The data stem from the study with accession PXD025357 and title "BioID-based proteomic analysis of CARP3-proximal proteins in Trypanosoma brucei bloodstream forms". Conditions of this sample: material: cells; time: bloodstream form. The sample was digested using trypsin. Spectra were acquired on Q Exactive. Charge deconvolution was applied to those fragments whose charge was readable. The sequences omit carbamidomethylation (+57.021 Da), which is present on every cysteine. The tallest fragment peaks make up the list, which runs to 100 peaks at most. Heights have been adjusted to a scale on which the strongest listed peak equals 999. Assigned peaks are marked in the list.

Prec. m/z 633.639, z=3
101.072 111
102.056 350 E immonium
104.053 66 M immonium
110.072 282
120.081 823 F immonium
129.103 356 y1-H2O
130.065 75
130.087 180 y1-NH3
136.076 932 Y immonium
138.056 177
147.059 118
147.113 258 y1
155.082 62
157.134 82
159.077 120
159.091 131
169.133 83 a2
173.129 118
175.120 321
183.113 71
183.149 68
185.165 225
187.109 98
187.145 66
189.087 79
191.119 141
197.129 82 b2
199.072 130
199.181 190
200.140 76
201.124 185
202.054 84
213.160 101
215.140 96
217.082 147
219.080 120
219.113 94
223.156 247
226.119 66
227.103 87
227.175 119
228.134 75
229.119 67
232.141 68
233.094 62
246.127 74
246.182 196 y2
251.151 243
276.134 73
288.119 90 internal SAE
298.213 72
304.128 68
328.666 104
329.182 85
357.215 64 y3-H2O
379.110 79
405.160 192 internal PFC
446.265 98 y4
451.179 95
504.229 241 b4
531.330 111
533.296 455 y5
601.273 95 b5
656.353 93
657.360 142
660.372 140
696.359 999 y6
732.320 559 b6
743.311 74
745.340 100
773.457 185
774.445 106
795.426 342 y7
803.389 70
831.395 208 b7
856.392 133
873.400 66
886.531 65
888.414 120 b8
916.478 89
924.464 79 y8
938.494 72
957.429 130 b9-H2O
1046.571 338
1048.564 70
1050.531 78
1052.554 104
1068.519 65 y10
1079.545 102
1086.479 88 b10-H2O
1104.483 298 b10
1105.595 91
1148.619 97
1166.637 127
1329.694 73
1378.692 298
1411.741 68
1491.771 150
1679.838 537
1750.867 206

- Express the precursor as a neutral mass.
  1897.895 Da, found by subtracting 1.00728 from the m/z and multiplying the difference by 3.

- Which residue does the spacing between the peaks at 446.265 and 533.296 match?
  The peaks are 87.031 apart, matching serine (S) with residue mass 87.032.

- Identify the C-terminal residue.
  Lysine (K).

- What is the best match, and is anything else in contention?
  VPFCPMVGSEVYSAEVK - very high

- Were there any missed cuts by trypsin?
  Missed cleavages: none.

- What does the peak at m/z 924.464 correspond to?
  It is y8 at m/z 924.464: the last 8 residues (EVYSAEVK), charge 1+.

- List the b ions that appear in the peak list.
  b2, b4, b5, b6, b7, b8 and b10.

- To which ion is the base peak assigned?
  The annotation at m/z 696.359 is y6, which stands for the last 6 residues (YSAEVK), charge 1+.